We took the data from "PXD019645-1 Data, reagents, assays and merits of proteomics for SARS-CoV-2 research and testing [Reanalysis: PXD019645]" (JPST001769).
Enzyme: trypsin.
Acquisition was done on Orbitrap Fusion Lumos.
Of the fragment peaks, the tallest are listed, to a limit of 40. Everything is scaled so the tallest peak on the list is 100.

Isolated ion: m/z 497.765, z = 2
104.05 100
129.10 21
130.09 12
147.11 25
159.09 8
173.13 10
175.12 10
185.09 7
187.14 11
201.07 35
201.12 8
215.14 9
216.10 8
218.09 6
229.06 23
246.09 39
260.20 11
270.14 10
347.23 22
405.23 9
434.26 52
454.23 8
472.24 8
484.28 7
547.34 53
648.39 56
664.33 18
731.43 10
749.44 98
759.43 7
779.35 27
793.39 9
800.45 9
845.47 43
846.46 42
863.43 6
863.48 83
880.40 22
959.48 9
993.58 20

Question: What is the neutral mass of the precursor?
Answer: 993.515 Da, from (m/z − 1.00728) × 2.

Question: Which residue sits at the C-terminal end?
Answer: Lysine (K).

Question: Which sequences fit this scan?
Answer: MNTTLSSLK 99%

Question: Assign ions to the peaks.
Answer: immonium M 104.05, y1-H2O 129.10, y1-NH3 130.09, y1 147.11, internal LS-CO 173.13, internal TL-CO 187.14, internal LS 201.12, internal TL 215.14, internal NT 216.10, a2 218.09, b2-NH3 229.06, b2 246.09, y2 260.20, y3 347.23, y4 434.26, y5 547.34, y6 648.39, y7-H2O 731.43, y7 749.44, y8-H2O 845.47, y8-NH3 846.46, y8 863.48

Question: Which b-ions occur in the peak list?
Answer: b2.

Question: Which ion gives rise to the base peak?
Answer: m/z 104.05 is immonium M: the immonium ion of methionine.

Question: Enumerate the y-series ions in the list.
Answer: y1, y2, y3, y4, y5, y6, y7 and y8.

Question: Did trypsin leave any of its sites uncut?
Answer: None were missed.